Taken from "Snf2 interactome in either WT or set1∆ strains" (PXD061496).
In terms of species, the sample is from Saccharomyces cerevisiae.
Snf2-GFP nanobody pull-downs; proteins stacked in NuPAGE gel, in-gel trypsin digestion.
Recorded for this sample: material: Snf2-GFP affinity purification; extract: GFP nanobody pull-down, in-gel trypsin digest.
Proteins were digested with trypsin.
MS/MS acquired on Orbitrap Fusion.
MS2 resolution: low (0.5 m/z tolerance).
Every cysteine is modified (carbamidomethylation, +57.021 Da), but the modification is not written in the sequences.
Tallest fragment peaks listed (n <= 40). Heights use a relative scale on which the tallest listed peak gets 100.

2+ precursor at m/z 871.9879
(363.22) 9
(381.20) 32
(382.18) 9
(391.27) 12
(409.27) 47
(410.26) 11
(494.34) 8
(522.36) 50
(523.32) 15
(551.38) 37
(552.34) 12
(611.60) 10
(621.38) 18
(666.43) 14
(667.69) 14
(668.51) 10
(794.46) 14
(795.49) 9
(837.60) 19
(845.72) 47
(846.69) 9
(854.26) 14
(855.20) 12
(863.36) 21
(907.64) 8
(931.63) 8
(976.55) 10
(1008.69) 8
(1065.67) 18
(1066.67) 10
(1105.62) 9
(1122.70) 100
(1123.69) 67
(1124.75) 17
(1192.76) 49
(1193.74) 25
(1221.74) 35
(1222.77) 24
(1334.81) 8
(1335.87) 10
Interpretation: (pyro)-QPSILVGGTLKDYQIK - 99%
Modifications: cyclisation to pyroglutamate on the N-terminus | Formula: C80H131N19O24 | Mass error: -0.1 ppm | Backbone bonds with an ion: 9 of 15 | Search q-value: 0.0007 | Protein: Transcription regulatory protein SNF2 (SNF2, P22082) | Species: Saccharomyces cerevisiae | Precursor neutral mass: 1741.961 Da | Order taken from the database: Q1-I4, Y13-K16
Fragment assignments: 551.38 -> y4; 666.43 -> y5 +D; 794.46 -> y6 +K; 907.64 -> y7 +L; 1008.69 -> y8 +T; 1065.67 -> y9 +G; 1122.70 -> y10 +G; 1221.74 -> y11 +V; 611.60 -> y11(2+); 1334.81 -> y12 +L; 409.27 -> b4; 522.36 -> b5 +L; 621.38 -> b6 +V; 1192.76 -> b12; 1105.62 -> y10-17; 391.27 -> b4-18; 931.63 -> b10-18; 381.20 -> a4; 494.34 -> a5; 863.36 -> precursor-18(2+); 410.26 -> b4 isotope; 523.32 -> b5 isotope; 552.34 -> y4 isotope; 795.49 -> y6 isotope; 1066.67 -> y9 isotope; 1123.69 -> y10 isotope; 1193.74 -> b12 isotope; 1222.77 -> y11 isotope